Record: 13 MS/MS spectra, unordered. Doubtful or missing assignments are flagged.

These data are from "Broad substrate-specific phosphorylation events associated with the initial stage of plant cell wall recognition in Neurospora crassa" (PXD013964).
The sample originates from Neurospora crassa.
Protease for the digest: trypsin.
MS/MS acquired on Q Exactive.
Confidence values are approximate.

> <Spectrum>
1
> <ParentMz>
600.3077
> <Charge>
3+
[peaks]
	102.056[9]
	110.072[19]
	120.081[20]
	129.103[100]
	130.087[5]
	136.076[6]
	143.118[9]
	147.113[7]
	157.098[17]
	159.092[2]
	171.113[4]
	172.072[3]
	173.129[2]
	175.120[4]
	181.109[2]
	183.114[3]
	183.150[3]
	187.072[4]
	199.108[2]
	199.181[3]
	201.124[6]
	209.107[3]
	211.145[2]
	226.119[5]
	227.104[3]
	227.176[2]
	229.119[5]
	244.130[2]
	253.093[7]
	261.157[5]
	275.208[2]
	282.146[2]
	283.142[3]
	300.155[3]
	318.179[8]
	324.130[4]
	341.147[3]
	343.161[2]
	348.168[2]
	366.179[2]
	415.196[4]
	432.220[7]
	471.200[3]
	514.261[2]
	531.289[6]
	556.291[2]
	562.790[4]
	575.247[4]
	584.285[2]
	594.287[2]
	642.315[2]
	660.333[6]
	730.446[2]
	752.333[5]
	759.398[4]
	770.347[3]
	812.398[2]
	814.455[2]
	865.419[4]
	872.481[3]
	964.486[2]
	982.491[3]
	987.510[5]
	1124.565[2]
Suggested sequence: GVEGLFAHDLVEVNGNK isolated at M+1
How sure: 0.99
Could also be: n/a
Calculated monoisotopic mass: 1796.9057 Da
Species: Neurospora crassa
Peak identities: 129.10 = a(2), 120.08 = F immonium, 110.07 = H immonium, 157.10 = b(2), 143.12 = internal GL-CO, 102.06 = E immonium, 318.18 = y(3), 432.22 = y(4), 253.09 = internal HD, 147.11 = y(1), 201.12 = internal VE-CO, 660.33 = y(6), 531.29 = y(5), 229.12 = internal VE, 130.09 = y(1)-NH3, 261.16 = y(2), 987.51 = y(9), 187.07 = internal EG, 759.40 = y(7), 324.13 = internal AHD, 562.79 = y(10)(2+), 415.20 = y(4)-NH3, 171.11 = internal GL, 872.48 = y(8), 300.16 = internal EGL, 172.07 = internal NG, 471.20 = internal FAHD, 366.18 = internal HDL, 642.32 = y(6)-H2O, 1124.57 = y(10), 282.15 = internal EGL-H2O, 343.16 = b(4), 244.13 = y(2)-NH3, 514.26 = y(5)-NH3

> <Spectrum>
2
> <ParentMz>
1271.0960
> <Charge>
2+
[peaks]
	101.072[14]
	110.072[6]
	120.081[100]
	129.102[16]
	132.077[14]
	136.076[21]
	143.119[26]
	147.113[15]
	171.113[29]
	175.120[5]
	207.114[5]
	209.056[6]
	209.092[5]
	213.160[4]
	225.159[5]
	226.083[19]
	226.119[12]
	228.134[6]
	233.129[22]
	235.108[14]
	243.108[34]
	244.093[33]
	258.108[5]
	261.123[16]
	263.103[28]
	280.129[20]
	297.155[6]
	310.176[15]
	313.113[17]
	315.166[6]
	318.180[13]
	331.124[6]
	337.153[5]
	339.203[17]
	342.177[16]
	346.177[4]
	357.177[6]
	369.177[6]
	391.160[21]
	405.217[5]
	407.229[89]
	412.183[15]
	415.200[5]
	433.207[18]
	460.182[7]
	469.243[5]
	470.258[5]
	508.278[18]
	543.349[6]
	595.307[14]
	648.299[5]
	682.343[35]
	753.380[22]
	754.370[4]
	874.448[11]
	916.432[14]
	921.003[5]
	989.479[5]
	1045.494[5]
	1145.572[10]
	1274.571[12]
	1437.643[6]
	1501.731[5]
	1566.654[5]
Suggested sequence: GLFDQSVLNEYTQEYASSTPYK isolated at M+1
How sure: 0.90
Could also be: GLFDQSVLN[Deamidated]EYTQEYASSTPYK, probability 0.05
Calculated monoisotopic mass: 2539.1755 Da
Species: Neurospora crassa
Peak identities under the best match: 120.08 = F immonium, 407.23 = y(3), 682.34 = y(6), 244.09 = internal DQ, 171.11 = b(2), 263.10 = internal FD, 143.12 = a(2), 753.38 = y(7), 233.13 = internal PY-CO, 391.16 = internal FDQ, 136.08 = Y immonium, 508.28 = y(4), 433.21 = b(4), 313.11 = internal DQS-H2O, 129.10 = y(1)-H2O, 261.12 = internal PY, 310.18 = y(2), 147.11 = y(1), 595.31 = y(5), 916.43 = y(8), 101.07 = Q immonium, 235.11 = internal YA, 318.18 = b(3), 1274.57 = y(11), 357.18 = internal LNE, 297.16 = internal QSV-H2O, 331.12 = internal DQS, 315.17 = internal QSV, 1437.64 = y(12), 228.13 = internal LN, 1045.49 = y(9), 415.20 = b(4)-H2O, 648.30 = b(6), 258.11 = internal QE, 207.11 = internal YA-CO, 213.16 = internal VL

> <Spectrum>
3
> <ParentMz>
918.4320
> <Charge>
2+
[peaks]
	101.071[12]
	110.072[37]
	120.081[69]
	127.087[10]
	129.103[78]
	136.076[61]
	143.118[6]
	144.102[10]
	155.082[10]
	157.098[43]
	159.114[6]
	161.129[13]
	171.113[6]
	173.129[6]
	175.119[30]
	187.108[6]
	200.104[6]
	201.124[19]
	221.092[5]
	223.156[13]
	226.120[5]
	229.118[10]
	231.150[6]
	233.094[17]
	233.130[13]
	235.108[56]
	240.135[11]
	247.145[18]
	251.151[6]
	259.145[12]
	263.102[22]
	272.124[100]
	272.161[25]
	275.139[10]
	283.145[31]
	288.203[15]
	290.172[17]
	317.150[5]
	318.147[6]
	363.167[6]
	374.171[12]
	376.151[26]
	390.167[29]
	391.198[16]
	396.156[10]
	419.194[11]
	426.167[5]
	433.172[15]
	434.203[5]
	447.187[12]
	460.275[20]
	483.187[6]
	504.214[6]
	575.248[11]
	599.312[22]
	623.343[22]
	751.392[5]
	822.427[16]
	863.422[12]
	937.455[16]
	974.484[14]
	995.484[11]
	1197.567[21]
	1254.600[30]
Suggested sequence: GVDFYGPYDAQYAVEK[Methyl]
How sure: 0.65
Could also be: GVDFYGPYDAQYAVE[Methyl]K, probability 0.25
Species: Neurospora crassa
Peak identities under the best match: 272.12 = b(3), 129.10 = a(2), 120.08 = F immonium, 136.08 = Y immonium, 235.11 = internal YA, 157.10 = b(2), 1254.60 = y(11), 376.15 = internal PYD, 272.16 = y(2)-H2O, 623.34 = y(5), 263.10 = internal DF, 1197.57 = y(10), 460.28 = y(4), 201.12 = internal VE-CO, 290.17 = y(2), 391.20 = a(4), 937.46 = y(8), 822.43 = y(7), 433.17 = internal GPYD, 161.13 = y(1), 447.19 = internal PYDA, 101.07 = Q immonium, 419.19 = b(4), 575.25 = internal PYDAQ, 144.10 = y(1)-NH3, 127.09 = internal GP-CO, 155.08 = internal GP, 229.12 = internal VE, 318.15 = internal YGP, 143.12 = y(1)-H2O, 200.10 = internal AQ, 483.19 = internal DFYG, 363.17 = internal AQY, 171.11 = internal AV, 751.39 = y(6), 426.17 = internal DFY, 434.20 = internal AQYA, 221.09 = internal YG

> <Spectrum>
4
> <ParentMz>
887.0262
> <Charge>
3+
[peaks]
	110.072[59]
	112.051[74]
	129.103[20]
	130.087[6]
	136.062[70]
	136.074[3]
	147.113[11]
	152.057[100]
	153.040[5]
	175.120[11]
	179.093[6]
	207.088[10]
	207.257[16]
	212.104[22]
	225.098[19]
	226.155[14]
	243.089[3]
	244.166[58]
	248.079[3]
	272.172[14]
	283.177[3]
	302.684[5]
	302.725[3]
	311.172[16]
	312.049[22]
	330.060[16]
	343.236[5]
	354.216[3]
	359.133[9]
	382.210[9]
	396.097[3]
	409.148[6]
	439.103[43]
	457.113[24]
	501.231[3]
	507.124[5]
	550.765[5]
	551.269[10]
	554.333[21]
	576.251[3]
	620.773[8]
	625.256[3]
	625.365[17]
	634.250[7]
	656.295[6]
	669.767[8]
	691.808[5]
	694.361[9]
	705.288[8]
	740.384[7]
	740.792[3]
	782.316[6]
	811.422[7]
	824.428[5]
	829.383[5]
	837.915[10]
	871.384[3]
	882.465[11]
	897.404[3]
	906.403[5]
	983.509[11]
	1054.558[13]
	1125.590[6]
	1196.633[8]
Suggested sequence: HSS[Phospho]DKGS[Phospho]THS[Phospho]AQAAATAADAPNVPK
How sure: 0.40
Could also be: HSS[Phospho]DKGST[Phospho]HS[Phospho]AQAAATAADAPNVPK, probability 0.30; HS[Phospho]SDKGS[Phospho]THS[Phospho]AQAAATAADAPNVPK, probability 0.10; HS[Phospho]SDKGST[Phospho]HS[Phospho]AQAAATAADAPNVPK, probability 0.10
Species: Neurospora crassa
Peak identities under the best match: 110.07 = H immonium, 244.17 = y(2), 554.33 = y(5), 129.10 = y(1)-H2O, 225.10 = b(2), 625.37 = y(6), 311.17 = internal PNV, 226.16 = y(2)-H2O, 1054.56 = y(11), 983.51 = y(10), 147.11 = y(1), 882.47 = y(9), 207.09 = b(2)-H2O, 382.21 = internal APNV, 1196.63 = y(13), 740.38 = y(7), 811.42 = y(8), 409.15 = b(4)-H3PO4, 1125.59 = y(12), 130.09 = y(1)-NH3, 507.12 = b(4), 343.24 = y(3)

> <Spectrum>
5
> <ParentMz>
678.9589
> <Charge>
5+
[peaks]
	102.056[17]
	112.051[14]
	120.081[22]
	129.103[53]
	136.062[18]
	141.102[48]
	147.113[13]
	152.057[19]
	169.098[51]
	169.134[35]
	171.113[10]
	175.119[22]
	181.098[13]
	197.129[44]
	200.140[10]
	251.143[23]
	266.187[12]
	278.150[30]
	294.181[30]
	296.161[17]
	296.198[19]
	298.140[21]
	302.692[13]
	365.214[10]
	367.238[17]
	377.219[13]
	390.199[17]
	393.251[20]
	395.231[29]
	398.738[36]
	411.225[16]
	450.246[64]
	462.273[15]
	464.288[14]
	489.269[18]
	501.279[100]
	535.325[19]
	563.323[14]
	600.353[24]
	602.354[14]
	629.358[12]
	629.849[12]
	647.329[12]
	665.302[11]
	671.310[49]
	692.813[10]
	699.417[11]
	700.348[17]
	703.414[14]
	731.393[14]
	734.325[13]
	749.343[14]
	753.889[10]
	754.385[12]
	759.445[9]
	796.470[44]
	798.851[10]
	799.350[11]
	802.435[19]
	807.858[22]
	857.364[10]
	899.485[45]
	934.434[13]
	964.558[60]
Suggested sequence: RPSSENPPS[Phospho]PTVPAPPVVAAPPTVPAPVVPASAR isolated at M+1
How sure: 0.85
Could also be: n/a
Calculated monoisotopic mass: 3388.7544 Da
Species: Neurospora crassa
Peak identities: 501.28 = y(5), 964.56 = y(10), 671.31 = b(6), 796.47 = y(8), 398.74 = y(8)(2+), 294.18 = internal PPV, 278.15 = internal PPT-H2O, 395.23 = internal PTVP, 600.35 = y(6), 251.14 = y(5)(2+), 175.12 = y(1), 393.25 = internal PPVV, 535.33 = internal PPVVAA, 296.20 = internal PVV, 102.06 = E immonium, 700.35 = b(14)-H3PO4(2+), 296.16 = internal PPT, 462.27 = internal PAPPV, 563.32 = internal PTVPAP, 464.29 = internal PPVVA, 749.34 = b(14)(2+), 934.43 = b(9)-H3PO4, 699.42 = y(7), 665.30 = b(12)(2+)

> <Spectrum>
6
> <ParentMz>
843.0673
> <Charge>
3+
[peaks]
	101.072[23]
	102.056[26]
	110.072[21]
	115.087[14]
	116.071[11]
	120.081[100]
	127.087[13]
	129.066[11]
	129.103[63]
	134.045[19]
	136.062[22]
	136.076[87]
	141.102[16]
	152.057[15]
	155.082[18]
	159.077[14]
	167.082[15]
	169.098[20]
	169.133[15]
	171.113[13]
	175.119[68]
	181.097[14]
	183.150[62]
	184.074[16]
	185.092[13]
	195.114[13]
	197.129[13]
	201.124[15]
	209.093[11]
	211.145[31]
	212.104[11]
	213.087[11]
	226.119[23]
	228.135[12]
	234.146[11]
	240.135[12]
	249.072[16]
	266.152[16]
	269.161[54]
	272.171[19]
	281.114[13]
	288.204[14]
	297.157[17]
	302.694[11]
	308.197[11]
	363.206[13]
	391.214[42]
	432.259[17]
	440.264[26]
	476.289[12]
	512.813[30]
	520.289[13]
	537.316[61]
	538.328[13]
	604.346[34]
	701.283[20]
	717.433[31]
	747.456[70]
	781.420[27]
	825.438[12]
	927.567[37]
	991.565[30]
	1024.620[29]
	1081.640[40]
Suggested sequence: TGS[Phospho]SSGNQPMTGLM[Oxidation]GPPLLSASALR isolated at M+1
How sure: 0.25
Could also be: TGSSS[Phospho]GNQPMTGLM[Oxidation]GPPLLSASALR isolated at M+1, probability 0.25; TGSS[Phospho]SGNQPMTGLM[Oxidation]GPPLLSASALR isolated at M+1, probability 0.20; TGS[Phospho]SSGNQPM[Oxidation]TGLMGPPLLSASALR isolated at M+1, probability 0.10
Peak identities under the best match: 175.12 = y(1), 1081.64 = y(11), 927.57 = y(9), 604.35 = y(6), 717.43 = y(7), 512.81 = y(10)(2+), 1024.62 = y(10), 101.07 = Q immonium, 701.28 = b(8)-H3PO4, 159.08 = b(2), 288.20 = y(2)

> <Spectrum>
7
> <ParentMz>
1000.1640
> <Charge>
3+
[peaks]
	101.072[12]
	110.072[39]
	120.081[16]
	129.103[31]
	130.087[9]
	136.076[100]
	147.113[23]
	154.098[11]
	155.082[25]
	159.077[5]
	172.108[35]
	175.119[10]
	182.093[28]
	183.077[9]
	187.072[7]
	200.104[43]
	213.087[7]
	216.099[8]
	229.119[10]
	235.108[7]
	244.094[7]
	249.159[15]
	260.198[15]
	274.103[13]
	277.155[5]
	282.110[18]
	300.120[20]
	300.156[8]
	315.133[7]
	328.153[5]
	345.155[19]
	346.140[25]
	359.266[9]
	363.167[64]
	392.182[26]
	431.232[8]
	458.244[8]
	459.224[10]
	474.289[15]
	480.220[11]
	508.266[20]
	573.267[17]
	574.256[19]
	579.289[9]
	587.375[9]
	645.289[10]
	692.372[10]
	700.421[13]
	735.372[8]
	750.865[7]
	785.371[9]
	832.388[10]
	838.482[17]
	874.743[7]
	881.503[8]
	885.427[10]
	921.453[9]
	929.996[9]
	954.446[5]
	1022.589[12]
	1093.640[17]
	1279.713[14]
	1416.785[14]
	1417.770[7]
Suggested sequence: QAYLDAANEYGNTGLHWAALGGHLDVIK isolated at M+1
How sure: 0.55
Could also be: QAYLDAAN[Deamidated]EYGNTGLHWAALGGHLDVIK, probability 0.35
Species: Neurospora crassa
Peak identities under the best match: 136.08 = Y immonium, 363.17 = b(3), 200.10 = b(2), 110.07 = H immonium, 172.11 = a(2), 129.10 = y(1)-H2O, 182.09 = b(2)-H2O, 392.18 = internal YLD, 346.14 = b(3)-NH3, 147.11 = y(1), 508.27 = internal LHWA, 574.26 = b(5)-NH3, 345.16 = b(3)-H2O, 573.27 = b(5)-H2O, 1093.64 = y(11), 838.48 = y(8), 474.29 = y(4), 260.20 = y(2), 249.16 = internal YL-CO, 1416.79 = y(13), 1279.71 = y(12), 1022.59 = y(10), 101.07 = a(1), 459.22 = b(4)-NH3, 645.29 = b(6)-NH3, 229.12 = internal LD, 587.38 = y(5), 359.27 = y(3), 183.08 = b(2)-NH3, 130.09 = y(1)-NH3, 930.00 = y(18)(2+), 216.10 = internal NT, 300.16 = internal LDA, 458.24 = b(4)-H2O, 315.13 = internal ANE, 244.09 = internal NE, 235.11 = internal AY, 187.07 = internal DA, 159.08 = internal TG, 277.16 = internal YL

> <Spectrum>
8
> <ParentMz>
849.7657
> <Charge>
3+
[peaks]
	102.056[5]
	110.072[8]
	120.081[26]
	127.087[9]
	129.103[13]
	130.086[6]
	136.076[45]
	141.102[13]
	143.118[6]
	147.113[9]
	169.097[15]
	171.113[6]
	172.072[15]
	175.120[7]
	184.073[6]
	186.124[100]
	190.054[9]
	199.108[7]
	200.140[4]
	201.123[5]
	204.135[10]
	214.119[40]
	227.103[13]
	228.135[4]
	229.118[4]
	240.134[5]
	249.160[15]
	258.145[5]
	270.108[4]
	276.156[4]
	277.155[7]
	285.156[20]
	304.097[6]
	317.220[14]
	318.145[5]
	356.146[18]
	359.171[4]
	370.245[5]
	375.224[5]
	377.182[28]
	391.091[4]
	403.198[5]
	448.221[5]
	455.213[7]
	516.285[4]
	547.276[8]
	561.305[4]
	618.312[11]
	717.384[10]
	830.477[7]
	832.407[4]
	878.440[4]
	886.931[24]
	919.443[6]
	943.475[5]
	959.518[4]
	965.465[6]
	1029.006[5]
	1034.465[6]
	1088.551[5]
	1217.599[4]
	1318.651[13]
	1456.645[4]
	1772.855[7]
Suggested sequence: NVYLGNLPEEVTEEELREDLGK isolated at M+1
How sure: 0.99
Could also be: n/a
Calculated monoisotopic mass: 2545.2548 Da
Species: Neurospora crassa
Peak identities: 186.12 = a(2), 136.08 = Y immonium, 214.12 = b(2), 377.18 = b(3), 886.93 = y(15)(2+), 285.16 = internal LGN, 356.15 = internal PEE, 249.16 = internal YL-CO, 172.07 = internal GN, 317.22 = y(3), 1318.65 = y(11), 129.10 = y(1)-H2O, 227.10 = internal PE, 204.14 = y(2), 717.38 = y(6), 147.11 = y(1), 455.21 = internal PEEV, 277.16 = internal YL, 830.48 = y(7), 199.11 = internal PE-CO, 1772.86 = y(15), 130.09 = y(1)-NH3, 143.12 = internal LG-CO, 171.11 = internal LG, 1029.01 = y(18)(2+), 448.22 = internal YLGN, 102.06 = E immonium, 1088.55 = y(9), 943.48 = y(16)(2+), 201.12 = internal VT, 229.12 = internal EV, 200.14 = internal NL-CO, 959.52 = y(8), 1217.60 = y(10), 359.17 = b(3)-H2O, 228.14 = internal NL

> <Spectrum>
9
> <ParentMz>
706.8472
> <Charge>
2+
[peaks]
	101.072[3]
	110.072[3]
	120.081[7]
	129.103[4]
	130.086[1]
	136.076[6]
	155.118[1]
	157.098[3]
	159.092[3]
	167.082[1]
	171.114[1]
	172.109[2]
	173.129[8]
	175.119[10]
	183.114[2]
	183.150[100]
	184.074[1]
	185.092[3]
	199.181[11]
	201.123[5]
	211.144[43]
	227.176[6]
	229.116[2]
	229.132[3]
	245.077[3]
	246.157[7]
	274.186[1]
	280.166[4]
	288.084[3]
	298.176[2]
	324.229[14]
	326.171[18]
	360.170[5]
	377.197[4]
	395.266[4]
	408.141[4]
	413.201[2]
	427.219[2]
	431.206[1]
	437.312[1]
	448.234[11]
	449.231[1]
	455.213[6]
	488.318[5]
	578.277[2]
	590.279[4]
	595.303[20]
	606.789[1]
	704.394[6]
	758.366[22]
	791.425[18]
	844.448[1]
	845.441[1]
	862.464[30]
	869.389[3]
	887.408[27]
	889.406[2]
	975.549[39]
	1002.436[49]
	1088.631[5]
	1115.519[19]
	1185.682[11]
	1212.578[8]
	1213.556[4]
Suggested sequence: LSPLDEYFAMGR[Methyl]
How sure: 0.75
Could also be: n/a
Peak identities: 1002.44 = y(8), 887.41 = y(7), 758.37 = y(6), 595.30 = y(5), 1115.52 = y(9), 326.17 = internal PLD, 448.23 = y(4), 173.13 = a(2), 1212.58 = y(10), 120.08 = F immonium, 246.16 = y(2), 455.21 = internal PLDE, 136.08 = Y immonium, 360.17 = y(3)-NH3, 201.12 = b(2), 377.20 = y(3), 280.17 = b(3)-H2O, 408.14 = internal DEY, 229.13 = y(2)-NH3, 578.28 = y(5)-NH3, 183.11 = b(2)-H2O, 298.18 = b(3), 172.11 = y(1)-NH3, 413.20 = internal SPLD, 606.79 = y(10)(2+), 431.21 = y(4)-NH3

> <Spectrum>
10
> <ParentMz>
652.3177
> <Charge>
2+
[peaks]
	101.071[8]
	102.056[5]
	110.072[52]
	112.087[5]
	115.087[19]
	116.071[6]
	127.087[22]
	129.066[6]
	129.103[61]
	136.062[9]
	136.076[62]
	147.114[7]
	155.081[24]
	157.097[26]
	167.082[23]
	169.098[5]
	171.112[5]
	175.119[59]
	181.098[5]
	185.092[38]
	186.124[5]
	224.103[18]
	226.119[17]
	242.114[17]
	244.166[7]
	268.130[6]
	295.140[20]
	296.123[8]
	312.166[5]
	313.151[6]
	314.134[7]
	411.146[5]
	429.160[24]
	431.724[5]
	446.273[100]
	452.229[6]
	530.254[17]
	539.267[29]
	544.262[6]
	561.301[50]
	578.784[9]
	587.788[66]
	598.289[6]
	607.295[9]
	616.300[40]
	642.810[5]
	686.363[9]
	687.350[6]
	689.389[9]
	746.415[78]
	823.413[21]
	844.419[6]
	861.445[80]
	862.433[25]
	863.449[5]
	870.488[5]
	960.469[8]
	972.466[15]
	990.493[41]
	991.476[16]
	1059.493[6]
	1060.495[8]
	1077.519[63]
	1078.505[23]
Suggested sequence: AGPSEDGKDGTIR isolated at M+1
How sure: 0.99
Could also be: n/a
Calculated monoisotopic mass: 1301.6212 Da
Species: Neurospora crassa
Peak identities: 446.27 = y(4), 861.45 = y(8), 746.42 = y(7), 587.79 = y(11)(2+), 1077.52 = y(10), 175.12 = y(1), 561.30 = y(5), 990.49 = y(9), 616.30 = y(12)(2+), 185.09 = internal PS, 539.27 = y(10)(2+), 157.10 = internal PS-CO, 155.08 = internal GP, 429.16 = internal PSED, 167.08 = internal PS-H2O, 127.09 = internal GP-CO, 295.14 = b(4)-H2O, 224.10 = internal GPS-H2O, 530.25 = y(10)-H2O(2+), 242.11 = internal GPS, 226.12 = b(3), 607.30 = y(12)-H2O(2+), 578.78 = y(11)-H2O(2+), 689.39 = y(6), 101.07 = a(2), 296.12 = internal PSE-H2O, 1060.50 = y(10)-NH3, 314.13 = internal PSE, 129.07 = b(2), 844.42 = y(8)-NH3, 313.15 = b(4), 112.09 = R-NH3 immonium, 186.12 = internal GK, 102.06 = E immonium, 642.81 = prec-H2O(2+)

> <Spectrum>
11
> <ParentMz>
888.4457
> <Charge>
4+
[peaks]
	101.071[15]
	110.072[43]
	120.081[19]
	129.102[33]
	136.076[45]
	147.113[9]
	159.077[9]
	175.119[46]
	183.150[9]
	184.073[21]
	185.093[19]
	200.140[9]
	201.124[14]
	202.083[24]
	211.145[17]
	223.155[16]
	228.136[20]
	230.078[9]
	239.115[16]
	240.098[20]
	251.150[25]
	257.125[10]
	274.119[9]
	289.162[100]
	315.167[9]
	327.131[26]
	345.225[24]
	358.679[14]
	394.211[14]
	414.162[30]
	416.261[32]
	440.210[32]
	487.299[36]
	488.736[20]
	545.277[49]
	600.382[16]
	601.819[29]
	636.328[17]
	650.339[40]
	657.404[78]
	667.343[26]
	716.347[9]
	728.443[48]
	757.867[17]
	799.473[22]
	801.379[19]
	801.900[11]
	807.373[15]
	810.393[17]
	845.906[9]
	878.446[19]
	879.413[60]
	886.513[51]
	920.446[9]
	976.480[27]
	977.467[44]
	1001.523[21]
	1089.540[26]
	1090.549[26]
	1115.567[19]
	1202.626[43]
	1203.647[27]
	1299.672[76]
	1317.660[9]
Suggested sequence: HLAQHEYPLLSSSSSASNLDLPSNDSAAGLAAGLR isolated at M+1
How sure: 0.80
Could also be: HLAQHEYPLLSSSSSASN[Deamidated]LDLPSNDSAAGLAAGLR, probability 0.15
Species: Neurospora crassa
Peak identities under the best match: 657.40 = y(7), 1299.67 = y(14), 879.41 = b(7), 886.51 = y(10), 545.28 = b(9)(2+), 728.44 = y(8), 175.12 = y(1), 136.08 = Y immonium, 1202.63 = b(10), 110.07 = H immonium, 650.34 = y(14)(2+), 487.30 = y(5), 416.26 = y(4), 440.21 = b(7)(2+), 414.16 = internal PSND, 601.82 = b(10)(2+), 1090.55 = b(9) iso1, 1089.54 = b(9), 251.15 = b(2), 202.08 = internal SN, 345.23 = y(3), 799.47 = y(9), 1001.52 = y(11), 184.07 = internal SN-H2O, 488.74 = b(8)(2+), 228.14 = internal NL, 185.09 = internal PS, 1115.57 = y(12), 211.15 = internal PL, 810.39 = b(15)-H2O(2+), 636.33 = b(11)-H2O(2+), 600.38 = y(6), 223.16 = a(2), 101.07 = Q immonium, 358.68 = b(6)(2+), 201.12 = internal LS, 183.15 = internal PL-CO, 716.35 = b(6), 159.08 = internal SA, 230.08 = internal ND, 315.17 = internal SNL, 200.14 = internal NL-CO, 845.91 = b(16)-H2O(2+)

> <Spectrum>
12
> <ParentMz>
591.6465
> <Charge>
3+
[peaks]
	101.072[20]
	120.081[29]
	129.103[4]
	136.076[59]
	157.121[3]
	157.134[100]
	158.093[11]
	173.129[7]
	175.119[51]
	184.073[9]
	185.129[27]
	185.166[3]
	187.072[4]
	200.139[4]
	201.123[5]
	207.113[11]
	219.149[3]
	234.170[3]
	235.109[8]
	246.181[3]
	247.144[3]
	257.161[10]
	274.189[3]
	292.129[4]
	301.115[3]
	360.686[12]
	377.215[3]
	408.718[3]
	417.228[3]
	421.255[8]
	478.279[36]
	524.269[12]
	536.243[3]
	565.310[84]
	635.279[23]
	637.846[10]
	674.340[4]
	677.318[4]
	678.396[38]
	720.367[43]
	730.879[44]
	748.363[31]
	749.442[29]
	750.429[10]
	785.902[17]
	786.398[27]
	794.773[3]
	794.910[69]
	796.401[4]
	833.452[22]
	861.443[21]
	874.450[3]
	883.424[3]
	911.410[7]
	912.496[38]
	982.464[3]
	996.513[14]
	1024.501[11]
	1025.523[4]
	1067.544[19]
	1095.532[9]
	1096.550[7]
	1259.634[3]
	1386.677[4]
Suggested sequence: AIQGENIIYALSGFVR, carrying a sodium ion in place of a proton (+21.982 Da) at an undetermined site
How sure: 0.90
Could also be: n/a
Species: Neurospora crassa
Peak identities: 157.13 = a(2), 565.31 = y(5), 794.91 = y(14)(2+), 136.08 = Y immonium, 175.12 = y(1), 730.88 = y(13)(2+), 720.37 = a(7), 678.40 = y(6), 912.50 = y(8), 478.28 = y(4), 748.36 = b(7), 749.44 = y(7), 120.08 = F immonium, 786.40 = y(14)-NH3(2+), 185.13 = b(2), 635.28 = b(6), 833.45 = a(8), 861.44 = b(8), 101.07 = Q immonium, 785.90 = y(14)-H2O(2+), 996.51 = a(9), 207.11 = internal YA-CO, 1024.50 = b(9), 158.09 = y(1)-NH3, 257.16 = y(2)-NH3, 1095.53 = b(10), 235.11 = internal YA, 421.26 = y(3), 173.13 = internal LS-CO, 201.12 = internal LS, 292.13 = internal SGF, 274.19 = y(2), 247.14 = internal FV, 219.15 = internal FV-CO

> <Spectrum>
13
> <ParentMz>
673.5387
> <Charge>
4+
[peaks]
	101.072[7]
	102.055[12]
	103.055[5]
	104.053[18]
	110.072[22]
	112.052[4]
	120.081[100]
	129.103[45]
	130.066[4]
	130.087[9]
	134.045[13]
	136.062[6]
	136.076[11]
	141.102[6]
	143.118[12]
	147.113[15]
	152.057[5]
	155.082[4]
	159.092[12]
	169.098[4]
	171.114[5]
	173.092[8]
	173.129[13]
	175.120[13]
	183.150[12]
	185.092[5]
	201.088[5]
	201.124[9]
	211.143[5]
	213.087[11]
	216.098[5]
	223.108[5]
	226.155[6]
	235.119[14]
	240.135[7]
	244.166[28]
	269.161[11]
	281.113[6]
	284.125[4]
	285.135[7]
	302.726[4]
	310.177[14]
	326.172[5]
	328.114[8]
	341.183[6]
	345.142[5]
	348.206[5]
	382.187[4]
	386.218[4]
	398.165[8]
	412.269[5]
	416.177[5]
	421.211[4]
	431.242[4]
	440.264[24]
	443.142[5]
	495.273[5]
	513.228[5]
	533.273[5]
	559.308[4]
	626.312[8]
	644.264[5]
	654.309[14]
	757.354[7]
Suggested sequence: LPHFMMPDDDEKQS[Phospho]NGLSQEYK isolated at M+2
How sure: 0.75
Could also be: LPHFMMPDDDEKQS[Phospho]N[Deamidated]GLSQEYK isolated at M+1, probability 0.10
Species: Neurospora crassa
Peak identities under the best match: 120.08 = F immonium, 129.10 = y(1)-H2O, 110.07 = H immonium, 104.05 = M immonium, 147.11 = y(1), 310.18 = y(2), 654.31 = y(5), 183.15 = a(2), 102.06 = E immonium, 136.08 = Y immonium, 130.09 = y(1)-NH3, 626.31 = b(5), 328.11 = internal PDD, 101.07 = Q immonium, 757.35 = b(6), 345.14 = internal SQE, 495.27 = b(4), 416.18 = internal HFM, 348.21 = b(3), 443.14 = internal PDDD, 513.23 = internal PHFM, 211.14 = b(2), 421.21 = y(3)-H2O, 382.19 = internal PHF